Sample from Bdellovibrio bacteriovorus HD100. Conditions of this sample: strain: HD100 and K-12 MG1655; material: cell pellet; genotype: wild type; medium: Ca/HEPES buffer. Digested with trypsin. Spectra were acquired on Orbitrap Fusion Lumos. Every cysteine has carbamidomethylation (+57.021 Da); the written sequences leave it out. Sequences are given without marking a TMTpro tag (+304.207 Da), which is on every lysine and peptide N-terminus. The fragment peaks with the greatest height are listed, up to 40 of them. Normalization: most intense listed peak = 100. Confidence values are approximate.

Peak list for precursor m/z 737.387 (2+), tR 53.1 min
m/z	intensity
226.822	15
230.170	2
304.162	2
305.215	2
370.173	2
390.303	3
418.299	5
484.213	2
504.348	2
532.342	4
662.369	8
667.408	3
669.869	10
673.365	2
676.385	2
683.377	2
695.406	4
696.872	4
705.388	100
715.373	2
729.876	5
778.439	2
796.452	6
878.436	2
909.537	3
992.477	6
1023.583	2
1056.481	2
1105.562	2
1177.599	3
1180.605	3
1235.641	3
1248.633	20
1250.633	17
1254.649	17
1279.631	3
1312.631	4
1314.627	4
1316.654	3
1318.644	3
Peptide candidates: {"LNYTINM(+15.99)ER": "90%"}
Formula: C57[13C]7H105N15[15N]2O20S | Theoretical neutral mass: 1472.7618 Da | Explained intensity: 52% | Cleavages seen: 7 of 8 | Measured neutral mass: 1472.759 Da | Order taken from the database: E8-R9
What each peak is:
226.822	15	unassigned
230.170	2	unassigned
304.162	2	y2
305.215	2	tag ion
370.173	2	unassigned
390.303	3	a1
418.299	5	b1
484.213	2	unassigned
504.348	2	a2
532.342	4	b2
662.369	8	unassigned
667.408	3	a3
669.869	10	unassigned
673.365	2	unassigned
676.385	2	unassigned
683.377	2	unassigned
695.406	4	b3
696.872	4	unassigned
705.388	100	precursor-CH4SO++
715.373	2	y6-CH4SO
729.876	5	unassigned
778.439	2	b4-H2O
796.452	6	b4
878.436	2	y7-CH4SO
909.537	3	b5
992.477	6	y8-CH4SO
1023.583	2	b6
1056.481	2	y8
1105.562	2	unassigned
1177.599	3	unassigned
1180.605	3	unassigned
1235.641	3	unassigned
1248.633	20	unassigned
1250.633	17	unassigned
1254.649	17	unassigned
1279.631	3	unassigned
1312.631	4	unassigned
1314.627	4	unassigned
1316.654	3	unassigned
1318.644	3	unassigned